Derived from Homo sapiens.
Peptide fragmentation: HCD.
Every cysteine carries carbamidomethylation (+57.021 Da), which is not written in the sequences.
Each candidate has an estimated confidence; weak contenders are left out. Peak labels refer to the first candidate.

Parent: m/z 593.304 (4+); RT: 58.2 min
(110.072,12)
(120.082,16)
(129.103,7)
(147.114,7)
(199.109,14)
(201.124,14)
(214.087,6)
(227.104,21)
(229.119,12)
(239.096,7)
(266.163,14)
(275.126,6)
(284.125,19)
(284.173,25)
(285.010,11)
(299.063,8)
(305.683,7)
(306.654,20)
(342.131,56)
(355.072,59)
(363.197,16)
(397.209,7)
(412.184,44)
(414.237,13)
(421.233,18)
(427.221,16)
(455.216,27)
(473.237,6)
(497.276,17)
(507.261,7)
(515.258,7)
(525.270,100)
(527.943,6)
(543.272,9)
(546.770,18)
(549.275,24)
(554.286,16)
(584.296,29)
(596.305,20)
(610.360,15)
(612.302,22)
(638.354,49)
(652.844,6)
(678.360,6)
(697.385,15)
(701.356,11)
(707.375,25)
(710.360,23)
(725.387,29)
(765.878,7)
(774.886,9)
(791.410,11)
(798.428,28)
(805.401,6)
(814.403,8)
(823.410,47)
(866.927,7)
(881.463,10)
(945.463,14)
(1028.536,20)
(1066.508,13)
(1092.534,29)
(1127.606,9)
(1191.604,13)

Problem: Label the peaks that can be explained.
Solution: 110.072 imm(H) | 120.082 imm(F) | 129.103 y1-H2O+ | 147.114 y1+ | 199.109 internal PE-CO | 201.124 internal IS | 227.104 internal PE | 229.119 internal DI | 266.163 y2-H2O+ | 275.126 internal HH | 284.125 internal PGE | 284.173 y2+ | 342.131 internal PED | 397.209 b4+ | 412.184 internal PGEQ | 421.233 y3+ | 427.221 internal ISPE | 455.216 internal PEDI | 473.237 y7++ | 497.276 a5+ | 507.261 b5-H2O+ | 525.270 b5+ | 546.770 y8++ | 549.275 y13+++ | 554.286 internal PEDIV | 584.296 y4+ | 596.305 y9++ | 610.360 a6+ | 612.302 internal PGEQIS | 638.354 b6+ | 652.844 y10++ | 678.360 y11-CH4SO++ | 697.385 y5+ | 701.356 y11-H2O++ | 707.375 b7-H2O+ | 710.360 y11++ | 725.387 b7+ | 765.878 y12-H2O++ | 774.886 y12++ | 791.410 y13-CH4SO++ | 798.428 y6+ | 814.403 y13-H2O++ | 823.410 y13++ | 866.927 y14++ | 881.463 y7-CH4SO+ | 945.463 y7+ | 1028.536 y8-CH4SO+ | 1066.508 b10+ | 1092.534 y8+ | 1127.606 y9-CH4SO+ | 1191.604 y9+

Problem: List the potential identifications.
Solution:
* IPGEQISPEDIVFM(+15.99)TIYHHK, probability 98%

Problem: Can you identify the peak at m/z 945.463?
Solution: The peak at m/z 945.463 is the ion y7+, which here means the last 7 residues (MTIYHHK), charge 1+.